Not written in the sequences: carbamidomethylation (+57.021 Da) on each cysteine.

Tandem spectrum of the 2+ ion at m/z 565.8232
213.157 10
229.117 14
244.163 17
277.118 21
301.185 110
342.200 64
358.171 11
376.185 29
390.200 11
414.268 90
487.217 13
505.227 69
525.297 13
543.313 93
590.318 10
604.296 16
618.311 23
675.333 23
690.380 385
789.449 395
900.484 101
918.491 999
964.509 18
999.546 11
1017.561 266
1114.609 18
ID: IVEVFEIGPK [very strong, 99%]
Theoretical neutral mass: 1129.6383 Da
Matched intensity: 95%
Bond coverage: 8 of 9
Protein match: Collagen alpha-1(XII) chain (Col12a1, Q60847)
Assignments:
mz,ion
244.16,y2
301.19,y3
414.27,y4
543.31,y5
690.38,y6
789.45,y7
918.49,y8
1017.56,y9
213.16,b2
342.20,b3
525.30,y5-H2O
900.48,y8-H2O
999.55,y9-H2O
229.12,int. VE
277.12,int. FE
376.19,int. EVF
390.20,int. FEI
505.23,int. EVFE

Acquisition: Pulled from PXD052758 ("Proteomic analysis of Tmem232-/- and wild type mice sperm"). The sample was taken from Mus musculus. The digest was prepared with trypsin. Data acquired on timsTOF Pro. Fragment m/z values are singly charged equivalents where a charge could be assigned, and as recorded otherwise.